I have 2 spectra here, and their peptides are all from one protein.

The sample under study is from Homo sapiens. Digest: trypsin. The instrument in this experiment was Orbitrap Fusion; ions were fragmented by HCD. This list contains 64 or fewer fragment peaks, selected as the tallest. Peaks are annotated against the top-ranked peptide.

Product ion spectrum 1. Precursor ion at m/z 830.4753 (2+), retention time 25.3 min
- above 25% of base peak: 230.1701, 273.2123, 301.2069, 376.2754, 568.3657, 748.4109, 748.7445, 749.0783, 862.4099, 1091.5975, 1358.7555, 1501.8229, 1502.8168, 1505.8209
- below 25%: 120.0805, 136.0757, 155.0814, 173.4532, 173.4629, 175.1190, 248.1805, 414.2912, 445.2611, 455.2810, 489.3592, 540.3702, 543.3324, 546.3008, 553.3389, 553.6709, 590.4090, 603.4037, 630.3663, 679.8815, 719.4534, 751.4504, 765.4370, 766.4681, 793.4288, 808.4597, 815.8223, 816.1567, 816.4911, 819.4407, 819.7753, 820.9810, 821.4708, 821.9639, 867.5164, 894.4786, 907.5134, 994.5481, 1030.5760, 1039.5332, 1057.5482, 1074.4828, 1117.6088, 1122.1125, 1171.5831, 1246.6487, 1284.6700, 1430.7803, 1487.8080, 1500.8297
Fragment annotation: 376.2754 y1 +K(tmt), 489.3592 y2 +I, 603.4037 y3 +N, 766.4681 y4 +Y, 867.5164 y5 +T, 1030.5760 y6 +Y, 1117.6088 y7 +S, 1246.6487 y8 +E, 301.2069 b1 +(tmt)-A, 414.2912 b2 +L, 543.3324 b3 +E, 630.3663 b4 +S, 793.4288 b5 +Y, 894.4786 b6 +T, 1057.5482 b7 +Y, 1171.5831 b8 +N, 1284.6700 b9 +I, 1039.5332 b7-H2O, 273.2123 a1, 765.4370 a5, 821.4708 precursor-H2O++, 821.9639 precursor-NH3++, 136.0757 imm(Y), 230.1701 cleaved tag
Putative peptide: (tmt)-ALESYTYNIK(tmt)
Chance of being right: 99%

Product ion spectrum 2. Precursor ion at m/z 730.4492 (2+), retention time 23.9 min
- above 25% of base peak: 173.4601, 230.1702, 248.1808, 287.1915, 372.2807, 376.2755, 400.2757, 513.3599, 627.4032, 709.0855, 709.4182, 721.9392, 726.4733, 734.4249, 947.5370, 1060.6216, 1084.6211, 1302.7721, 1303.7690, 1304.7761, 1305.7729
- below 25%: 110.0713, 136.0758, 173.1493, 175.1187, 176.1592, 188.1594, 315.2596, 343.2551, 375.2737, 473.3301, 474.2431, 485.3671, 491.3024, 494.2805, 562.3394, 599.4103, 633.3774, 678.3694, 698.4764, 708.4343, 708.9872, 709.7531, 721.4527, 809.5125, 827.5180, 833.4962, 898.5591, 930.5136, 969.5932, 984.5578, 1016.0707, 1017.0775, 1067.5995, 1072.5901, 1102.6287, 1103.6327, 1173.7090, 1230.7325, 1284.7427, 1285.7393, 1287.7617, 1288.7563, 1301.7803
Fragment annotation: 376.2755 y1 +K(tmt), 491.3024 y2 +D, 562.3394 y3 +A, 633.3774 y4 +A, 734.4249 y5 +T, 833.4962 y6 +V, 947.5370 y7 +N, 1060.6216 y8 +L, 1173.7090 y9 +I, 287.1915 b1 +(tmt)-G, 400.2757 b2 +I, 513.3599 b3 +L, 627.4032 b4 +N, 726.4733 b5 +V, 827.5180 b6 +T, 898.5591 b7 +A, 969.5932 b8 +A, 1084.6211 b9 +D, 930.5136 y7-NH3, 809.5125 b6-H2O, 1067.5995 b9-NH3, 372.2807 a2, 485.3671 a3, 599.4103 a4, 698.4764 a5, 721.9392 precursor-NH3++, 230.1702 cleaved tag
Putative peptide: (tmt)-GILNVTAADK(tmt)
Chance of being right: 99%

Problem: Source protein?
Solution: Heat shock-related 70 kDa protein 2 (HSPA2, P54652).

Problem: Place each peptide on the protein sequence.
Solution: GILNVTAADK (487-496), ALESYTYNIK (544-553).

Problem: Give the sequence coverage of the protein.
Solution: The coverage comes to 20 of 639 residues, or 3%.